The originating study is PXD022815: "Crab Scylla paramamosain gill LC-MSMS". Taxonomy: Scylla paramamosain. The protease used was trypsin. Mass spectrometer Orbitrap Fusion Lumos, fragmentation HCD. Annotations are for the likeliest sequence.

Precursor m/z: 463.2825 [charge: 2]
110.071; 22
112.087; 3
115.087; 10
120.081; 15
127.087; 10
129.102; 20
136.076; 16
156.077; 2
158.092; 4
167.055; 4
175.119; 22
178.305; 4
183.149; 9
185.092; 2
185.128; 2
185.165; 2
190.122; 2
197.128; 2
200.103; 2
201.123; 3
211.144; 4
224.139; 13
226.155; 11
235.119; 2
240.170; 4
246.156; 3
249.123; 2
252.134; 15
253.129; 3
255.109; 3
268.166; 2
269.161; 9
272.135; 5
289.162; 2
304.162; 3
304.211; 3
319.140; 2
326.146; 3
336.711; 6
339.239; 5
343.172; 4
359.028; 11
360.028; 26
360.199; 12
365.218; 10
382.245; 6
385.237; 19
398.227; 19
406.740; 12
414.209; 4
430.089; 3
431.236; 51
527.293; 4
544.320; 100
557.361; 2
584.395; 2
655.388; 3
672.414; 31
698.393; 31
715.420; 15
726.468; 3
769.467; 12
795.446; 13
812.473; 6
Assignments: 175.119 is y1 | 289.162 is y2 | 360.199 is y3 | 431.236 is y4 | 544.320 is y5 | 715.420 is y6 | 812.473 is y7 | 406.740 is y7++ | 211.144 is b2 | 382.245 is b3 | 158.092 is y1-NH3 | 272.135 is y2-NH3 | 343.172 is y3-NH3 | 414.209 is y4-NH3 | 527.293 is y5-NH3 | 698.393 is y6-NH3 | 795.446 is y7-NH3 | 398.227 is y7-NH3++ | 365.218 is b3-NH3 | 183.149 is a2 | 185.128 is internal LA | 269.161 is internal PK(+43.01) | 112.087 is immonium R-NH3
Top hit: LPK(+43.01)LAANR
Posterior probability: 70%
Lower-ranked matches: (+43.01)-LPKLAANR, probability 15%
These differ only in where the modification sits.